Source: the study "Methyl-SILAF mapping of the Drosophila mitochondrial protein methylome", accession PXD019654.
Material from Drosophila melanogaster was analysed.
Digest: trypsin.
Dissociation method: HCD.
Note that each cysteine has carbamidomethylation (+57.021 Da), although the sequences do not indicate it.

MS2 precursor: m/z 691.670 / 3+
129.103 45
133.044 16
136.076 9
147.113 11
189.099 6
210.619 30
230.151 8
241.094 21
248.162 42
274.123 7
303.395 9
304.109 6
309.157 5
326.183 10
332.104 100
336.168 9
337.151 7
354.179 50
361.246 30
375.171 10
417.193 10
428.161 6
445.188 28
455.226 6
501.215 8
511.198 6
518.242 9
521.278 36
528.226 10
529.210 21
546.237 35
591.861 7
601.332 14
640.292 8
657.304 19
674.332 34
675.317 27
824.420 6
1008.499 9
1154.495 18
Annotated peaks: y1+ 147.113, y5+ 640.292, y7+ 824.420, y9+ 1008.499, y1-H2O+ 129.103, immonium Y 136.076
Plausible peptides:
* GAINTTQSYEPSAISNYEK [tentative, 60%]
* something else [tentative, 40%]